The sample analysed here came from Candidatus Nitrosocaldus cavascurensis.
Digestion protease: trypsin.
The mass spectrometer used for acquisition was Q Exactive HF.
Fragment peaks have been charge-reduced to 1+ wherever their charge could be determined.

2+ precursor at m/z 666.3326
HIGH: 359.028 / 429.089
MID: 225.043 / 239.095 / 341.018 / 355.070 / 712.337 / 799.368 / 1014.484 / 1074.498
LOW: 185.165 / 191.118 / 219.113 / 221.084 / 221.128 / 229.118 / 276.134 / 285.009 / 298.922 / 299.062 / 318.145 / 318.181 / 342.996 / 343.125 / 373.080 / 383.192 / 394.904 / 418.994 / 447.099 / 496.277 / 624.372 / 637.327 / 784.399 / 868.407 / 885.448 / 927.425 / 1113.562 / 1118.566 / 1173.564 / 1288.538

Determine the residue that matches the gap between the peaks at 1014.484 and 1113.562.
A gap of 99.078 fits valine (V), residue mass 99.068.

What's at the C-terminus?
R (arginine).

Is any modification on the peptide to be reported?
No.

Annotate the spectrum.
y8	1014.484
y7	885.448
y9	1113.562
b2	219.113
y6	784.399
a2	191.118
y5	637.327
y7-NH3	868.407
b3	318.181

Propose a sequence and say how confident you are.
AFVETFYAVER
Probability: 99%
Close rivals: n/a

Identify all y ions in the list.
y5, y6, y7, y8 and y9.

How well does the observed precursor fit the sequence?
Error in ppm: -3.8 (calculated m/z 666.3352).

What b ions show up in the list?
b2 and b3.

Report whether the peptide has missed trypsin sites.
No.